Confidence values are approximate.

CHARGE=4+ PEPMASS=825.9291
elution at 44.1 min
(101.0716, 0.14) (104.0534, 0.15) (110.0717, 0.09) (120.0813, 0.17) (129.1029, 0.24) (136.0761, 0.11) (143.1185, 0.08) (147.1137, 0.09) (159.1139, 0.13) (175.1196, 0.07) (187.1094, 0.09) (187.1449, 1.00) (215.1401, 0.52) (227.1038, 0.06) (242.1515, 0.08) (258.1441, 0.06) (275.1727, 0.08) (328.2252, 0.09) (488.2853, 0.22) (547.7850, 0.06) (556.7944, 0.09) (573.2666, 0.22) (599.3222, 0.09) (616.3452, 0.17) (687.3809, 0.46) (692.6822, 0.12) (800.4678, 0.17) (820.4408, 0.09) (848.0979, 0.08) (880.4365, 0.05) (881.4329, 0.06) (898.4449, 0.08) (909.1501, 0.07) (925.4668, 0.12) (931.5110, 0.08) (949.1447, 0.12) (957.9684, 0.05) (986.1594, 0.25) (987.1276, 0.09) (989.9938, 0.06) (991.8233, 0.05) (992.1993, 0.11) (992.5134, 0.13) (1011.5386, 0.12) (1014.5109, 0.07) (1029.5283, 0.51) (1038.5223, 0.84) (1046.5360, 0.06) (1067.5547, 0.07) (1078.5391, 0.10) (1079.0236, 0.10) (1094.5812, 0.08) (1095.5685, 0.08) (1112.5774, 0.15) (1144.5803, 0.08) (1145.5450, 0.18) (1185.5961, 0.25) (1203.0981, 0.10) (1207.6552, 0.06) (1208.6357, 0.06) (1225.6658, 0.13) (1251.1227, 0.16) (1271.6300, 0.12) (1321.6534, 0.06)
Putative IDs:
#1 TLLQGFVHDTIPEYIRDGAQDMLAQGGVQK (99%)
Modifications: none | Elemental formula: C145H230N40O46S | Calculated monoisotopic mass: 3299.6609 Da | Bond coverage: 18 of 29 | From protein: SNF2-related protein (Dvul_1144, A0A0H3A9G7) | Measured neutral mass: 3299.687 Da
Fragment ions:
y1: 147.1137
y2: 275.1727
y5: 488.2853
y6: 616.3452
y7: 687.3809
y8: 800.4678
y9: 931.5110
y10: 1046.5360
y17^2+: 925.4668
y18^2+: 989.9938
y19^2+: 1038.5223
y19^3+: 692.6822
y22^2+: 1203.0981
y23^2+: 1271.6300
y23^3+: 848.0979
y26^3+: 949.1447
y27^3+: 991.8233
y28^3+: 1029.5283
b2: 215.1401
b3: 328.2252
b9: 1011.5386
b10: 1112.5774
b10^2+: 556.7944
b11: 1225.6658
b21^2+: 1185.5961
b22^2+: 1251.1227
y1-H2O: 129.1029
y2-NH3: 258.1441
y6-NH3: 599.3222
b10-H2O: 1094.5812
b10-H2O^2+: 547.7850
b11-H2O: 1207.6552
b11-NH3: 1208.6357
a2: 187.1449
internal PE: 227.1038
internal LQ: 242.1515
Imm-Q: 101.0716
Imm-M: 104.0534
Imm-H: 110.0717
Imm-F: 120.0813
Imm-Y: 136.0761

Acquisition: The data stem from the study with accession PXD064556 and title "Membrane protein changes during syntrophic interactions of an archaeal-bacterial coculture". The study's record names Nitratidesulfovibrio vulgaris str. Hildenborough and Methanococcus maripaludis S2. Conditions of this sample: material: whole cells; medium: CCMA medium, anaerobic, 37 °C; time: stationary phase. Digested with trypsin. Instrument = Orbitrap Exploris 480; fragmentation = HCD.